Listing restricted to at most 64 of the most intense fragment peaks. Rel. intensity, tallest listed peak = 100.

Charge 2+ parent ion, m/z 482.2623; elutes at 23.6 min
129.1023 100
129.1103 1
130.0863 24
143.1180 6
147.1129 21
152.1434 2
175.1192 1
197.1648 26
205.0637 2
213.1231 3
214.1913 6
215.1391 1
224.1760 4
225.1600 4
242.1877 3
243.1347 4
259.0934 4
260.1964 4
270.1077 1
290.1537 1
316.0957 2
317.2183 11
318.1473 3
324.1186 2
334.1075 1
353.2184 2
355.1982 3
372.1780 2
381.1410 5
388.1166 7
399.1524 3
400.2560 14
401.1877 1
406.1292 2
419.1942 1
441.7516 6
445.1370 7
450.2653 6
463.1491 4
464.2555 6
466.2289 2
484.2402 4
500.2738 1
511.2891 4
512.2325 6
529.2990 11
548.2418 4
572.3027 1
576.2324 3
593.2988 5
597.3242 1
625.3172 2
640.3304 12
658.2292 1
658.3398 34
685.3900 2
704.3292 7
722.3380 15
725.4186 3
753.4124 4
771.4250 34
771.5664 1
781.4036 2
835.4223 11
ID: KIEEM(ox)GIK
Estimated confidence: 99%
Modifications: oxidation on M5
Chemical formula: C41H74N10O14S
Error: -0.6 ppm
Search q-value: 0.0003
From protein: Glycine reductase complex proprotein GrdE2 (grdE-2, Q73KU7)
Residues: 328-335
Residues whose order the peaks leave open: none
Ion assignments:
129.1023 100 y1-H2O
129.1103 1 ?
130.0863 24 y1-NH3
143.1180 6 ?
147.1129 21 y1
152.1434 2 ?
175.1192 1 ?
197.1648 26 ?
205.0637 2 ?
213.1231 3 ?
214.1913 6 a2
215.1391 1 ?
224.1760 4 b2-H2O
225.1600 4 b2-NH3
242.1877 3 b2
243.1347 4 ?
259.0934 4 ?
260.1964 4 y2
270.1077 1 ?
290.1537 1 ?
316.0957 2 EM(ox)G-H2O internal
317.2183 11 y3
318.1473 3 M(ox)GI internal
324.1186 2 ?
334.1075 1 EM(ox)G internal
353.2184 2 b3-H2O
355.1982 3 ?
372.1780 2 IEE internal
381.1410 5 ?
388.1166 7 EEM(ox)-H2O internal
399.1524 3 ?
400.2560 14 y4-CH4SO
401.1877 1 ?
406.1292 2 EEM(ox) internal
419.1942 1 ?
441.7516 6 ?
445.1370 7 ?
450.2653 6 parent-CH4SO^2+
463.1491 4 EEM(ox)G internal
464.2555 6 y4
466.2289 2 ?
484.2402 4 ?
500.2738 1 b4
511.2891 4 ?
512.2325 6 ?
529.2990 11 y5-CH4SO
548.2418 4 ?
572.3027 1 ?
576.2324 3 ?
593.2988 5 y5
597.3242 1 ?
625.3172 2 ?
640.3304 12 b6-CH4SO
658.2292 1 ?
658.3398 34 y6-CH4SO
685.3900 2 ?
704.3292 7 b6
722.3380 15 y6
725.4186 3 ?
753.4124 4 b7-CH4SO
771.4250 34 y7-CH4SO
771.5664 1 ?
781.4036 2 ?
835.4223 11 y7

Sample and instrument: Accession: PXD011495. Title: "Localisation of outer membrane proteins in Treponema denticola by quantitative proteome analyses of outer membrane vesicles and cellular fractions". The sample derives from Treponema denticola ATCC 35405. SDS-PAGE for 6 min, in-gel trypsin digestion, Orbitrap (Q Exactive) LC-MS/MS, label-free quantification with MaxQuant. The sample: strain: ATCC 35405. Proteins were digested with trypsin. Instrument: Q Exactive; fragmentation: HCD.